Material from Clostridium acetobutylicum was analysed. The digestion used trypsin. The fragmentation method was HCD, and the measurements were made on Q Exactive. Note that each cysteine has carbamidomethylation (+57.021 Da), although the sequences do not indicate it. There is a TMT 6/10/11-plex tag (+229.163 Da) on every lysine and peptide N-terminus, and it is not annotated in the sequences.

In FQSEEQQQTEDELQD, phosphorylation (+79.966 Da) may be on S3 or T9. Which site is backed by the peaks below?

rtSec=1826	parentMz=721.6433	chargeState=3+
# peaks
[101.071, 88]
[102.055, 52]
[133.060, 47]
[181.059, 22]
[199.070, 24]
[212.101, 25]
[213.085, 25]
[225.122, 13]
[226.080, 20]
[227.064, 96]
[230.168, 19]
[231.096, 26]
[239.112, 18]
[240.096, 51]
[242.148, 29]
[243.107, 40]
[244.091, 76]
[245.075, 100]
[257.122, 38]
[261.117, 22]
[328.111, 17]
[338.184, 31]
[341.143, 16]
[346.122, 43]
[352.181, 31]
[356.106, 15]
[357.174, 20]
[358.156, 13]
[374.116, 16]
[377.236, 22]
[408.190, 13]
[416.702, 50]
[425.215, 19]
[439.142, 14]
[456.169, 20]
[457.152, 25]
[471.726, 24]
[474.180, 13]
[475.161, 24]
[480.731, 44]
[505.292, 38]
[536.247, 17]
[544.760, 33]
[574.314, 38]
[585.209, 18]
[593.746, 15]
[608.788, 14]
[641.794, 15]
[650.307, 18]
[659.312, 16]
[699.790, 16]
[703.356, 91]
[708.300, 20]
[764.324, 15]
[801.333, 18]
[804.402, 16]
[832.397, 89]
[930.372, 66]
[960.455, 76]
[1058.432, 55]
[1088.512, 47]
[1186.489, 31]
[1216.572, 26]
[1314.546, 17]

S3 accounts for b5 at 930.372, b6 at 1058.432 and b7 at 1186.489, which T9 cannot do. Site = S3; peptide = FQS[Phospho]EEQQQTEDELQD.

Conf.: 90%
Matched peaks: 377.236 b1; 505.292 b2; 801.333 b4; 930.372 b5; 1058.432 b6; 1186.489 b7; 1314.546 b8; 244.091 y2-H2O; 245.075 y2-NH3; 357.174 y3-H2O; 358.156 y3-NH3; 574.314 b3-H3PO4; 703.356 b4-H3PO4; 832.397 b5-H3PO4; 960.455 b6-H3PO4; 1088.512 b7-H3PO4; 1216.572 b8-H3PO4; 328.111 int. TED-H2O; 346.122 int. TED; 356.106 int. EDE-H2O; 374.116 int. EDE; 474.180 int. QTED; 475.161 int. TEDE; 101.071 Q immonium; 102.055 E immonium; 230.168 cleaved tag